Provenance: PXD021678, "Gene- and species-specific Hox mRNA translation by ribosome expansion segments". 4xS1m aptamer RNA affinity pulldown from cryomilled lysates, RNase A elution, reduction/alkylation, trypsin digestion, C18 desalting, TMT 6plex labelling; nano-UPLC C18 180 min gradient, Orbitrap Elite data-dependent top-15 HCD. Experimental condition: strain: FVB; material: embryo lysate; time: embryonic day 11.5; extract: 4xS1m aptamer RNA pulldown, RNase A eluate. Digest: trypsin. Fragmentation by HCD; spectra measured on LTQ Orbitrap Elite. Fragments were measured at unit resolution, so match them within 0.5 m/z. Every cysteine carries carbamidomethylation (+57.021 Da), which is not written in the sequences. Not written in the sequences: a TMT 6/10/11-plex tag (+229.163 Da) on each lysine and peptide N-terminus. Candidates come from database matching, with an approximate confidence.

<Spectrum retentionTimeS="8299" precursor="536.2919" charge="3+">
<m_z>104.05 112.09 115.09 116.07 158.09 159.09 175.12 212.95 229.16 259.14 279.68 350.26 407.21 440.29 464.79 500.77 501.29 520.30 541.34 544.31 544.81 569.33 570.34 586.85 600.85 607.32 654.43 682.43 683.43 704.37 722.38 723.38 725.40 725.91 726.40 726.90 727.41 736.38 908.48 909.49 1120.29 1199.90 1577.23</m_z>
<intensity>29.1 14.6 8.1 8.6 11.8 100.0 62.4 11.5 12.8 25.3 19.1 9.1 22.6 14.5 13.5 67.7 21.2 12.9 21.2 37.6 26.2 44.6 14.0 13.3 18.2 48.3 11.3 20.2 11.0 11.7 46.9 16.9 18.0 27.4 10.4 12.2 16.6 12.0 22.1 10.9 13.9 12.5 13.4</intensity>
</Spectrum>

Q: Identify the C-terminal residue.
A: R, arginine.

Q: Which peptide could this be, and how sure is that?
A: ARELWDSIMTR, probability 99%

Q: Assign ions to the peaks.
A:
104.05 imm. M
158.09 y1-NH3
159.09 imm. W
175.12 y1
229.16 b2(2+)
259.14 y2-NH3
350.26 b4(2+)
407.21 y3
440.29 b2-NH3
500.77 b6(2+)
520.30 y4
544.31 b7(2+)
569.33 b3-NH3
570.34 b3-NH3+i
600.85 b8(2+)
607.32 y5
682.43 b4-NH3
683.43 b4-NH3+i
704.37 y6-H2O
722.38 y6
723.38 y6+i
908.48 y7
909.49 y7+i

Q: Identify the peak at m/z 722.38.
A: Peak m/z 722.38 -> y6: the last 6 residues (DSIMTR), charge 1+.

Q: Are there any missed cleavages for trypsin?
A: Cleavage was missed after R2, for a total of 1.